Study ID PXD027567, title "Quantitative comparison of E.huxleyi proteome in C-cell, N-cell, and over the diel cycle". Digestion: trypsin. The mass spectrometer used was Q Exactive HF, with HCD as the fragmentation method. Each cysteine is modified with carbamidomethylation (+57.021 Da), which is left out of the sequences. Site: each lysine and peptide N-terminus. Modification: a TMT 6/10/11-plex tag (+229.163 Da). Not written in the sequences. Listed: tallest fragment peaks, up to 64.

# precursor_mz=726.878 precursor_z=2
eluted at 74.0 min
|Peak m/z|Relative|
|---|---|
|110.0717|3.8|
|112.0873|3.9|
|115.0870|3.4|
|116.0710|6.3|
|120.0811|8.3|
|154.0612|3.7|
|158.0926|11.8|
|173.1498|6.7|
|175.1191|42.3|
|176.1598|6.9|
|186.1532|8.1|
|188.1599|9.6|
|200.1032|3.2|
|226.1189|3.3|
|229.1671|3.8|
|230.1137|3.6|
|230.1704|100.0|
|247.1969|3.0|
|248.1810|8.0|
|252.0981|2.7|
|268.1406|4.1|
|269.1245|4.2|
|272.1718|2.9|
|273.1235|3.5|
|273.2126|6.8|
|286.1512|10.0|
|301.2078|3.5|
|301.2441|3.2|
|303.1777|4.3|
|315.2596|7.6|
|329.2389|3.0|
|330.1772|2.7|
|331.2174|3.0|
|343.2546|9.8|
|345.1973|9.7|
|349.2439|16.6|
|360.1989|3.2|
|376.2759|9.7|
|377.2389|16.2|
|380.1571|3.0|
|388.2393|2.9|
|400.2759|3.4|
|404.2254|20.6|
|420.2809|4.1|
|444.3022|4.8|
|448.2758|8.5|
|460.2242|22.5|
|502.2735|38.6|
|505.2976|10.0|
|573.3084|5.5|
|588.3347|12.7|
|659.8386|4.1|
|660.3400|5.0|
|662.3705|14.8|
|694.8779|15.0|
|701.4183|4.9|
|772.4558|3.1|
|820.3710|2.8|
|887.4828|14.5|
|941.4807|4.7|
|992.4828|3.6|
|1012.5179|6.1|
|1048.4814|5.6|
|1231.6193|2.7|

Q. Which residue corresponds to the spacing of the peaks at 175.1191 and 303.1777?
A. The residue mass of glutamine (Q) is 128.0586, which matches the gap of 128.0586.

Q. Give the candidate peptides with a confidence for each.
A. FAGM[Oxidation]LADAQQR, 99%

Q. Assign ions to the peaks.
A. {"immonium R-NH3": 112.0873, "immonium F": 120.0811, "y1-NH3": 158.0926, "y1": 175.1191, "intact tag": 230.1704, "y2-NH3": 286.1512, "y2": 303.1777, "a1": 349.2439, "b1": 377.2389, "a2": 420.2809, "b2": 448.2758, "y4": 502.2735, "b3": 505.2976, "b4-CH4SO": 588.3347, "parent-CH4SO++": 694.8779, "b5-CH4SO": 701.4183, "b6-CH4SO": 772.4558, "b7-CH4SO": 887.4828, "y9-CH4SO": 941.4807, "y10-CH4SO": 1012.5179}
Probably mixed in: DDLSCLDTQR, 2+, precursor 726.35. Ions: y3 404.2254, b2 460.2242, b3 573.3084, b4 660.3400, b5 820.3710, y8 992.4828, b7 1048.4814